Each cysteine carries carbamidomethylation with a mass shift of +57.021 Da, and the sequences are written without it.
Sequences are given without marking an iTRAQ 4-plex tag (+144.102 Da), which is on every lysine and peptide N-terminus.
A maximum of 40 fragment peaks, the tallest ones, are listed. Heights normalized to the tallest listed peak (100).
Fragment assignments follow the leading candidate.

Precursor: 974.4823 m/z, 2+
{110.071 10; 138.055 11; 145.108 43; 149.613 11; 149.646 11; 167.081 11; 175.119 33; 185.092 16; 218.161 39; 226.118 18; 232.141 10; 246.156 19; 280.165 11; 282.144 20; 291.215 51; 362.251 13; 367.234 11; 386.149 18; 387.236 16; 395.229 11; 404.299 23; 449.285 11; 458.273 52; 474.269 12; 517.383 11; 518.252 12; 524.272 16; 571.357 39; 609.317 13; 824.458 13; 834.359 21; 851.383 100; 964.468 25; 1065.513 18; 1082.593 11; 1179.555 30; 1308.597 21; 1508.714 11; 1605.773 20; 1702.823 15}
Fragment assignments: tag ion (145.108), internal-PS-H2O (167.081), y1 (175.119), internal-PS (185.092), a1 (218.161), internal-PQ (226.118), b1 (246.156), internal-PPS (282.144), internal-PQC (386.149), internal-PPSL (395.229), internal-PPSLE (524.272), y6-NH3 (834.359), y6 (851.383), y7 (964.468), y8 (1065.513), y9 (1179.555), y10 (1308.597), y12 (1508.714), y13 (1605.773), y14 (1702.823)
Best match: TPPSLENTLPQCYQR 90%
Share of listed intensity explained: 59% | Cleavages seen: 9 of 14 | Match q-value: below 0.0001 | Source protein: Zinc transporter 7 (Slc30a7, Q9JKN1) | Location: 299-313 | Measured neutral mass: 1946.950 Da

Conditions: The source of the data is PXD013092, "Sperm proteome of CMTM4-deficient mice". Biological source: Mus musculus. Recorded for this sample: material: sperm; itraq mix: Cmtm4 knockout and wild type. The proteins underwent trypsin digestion. The instrument was Q Exactive.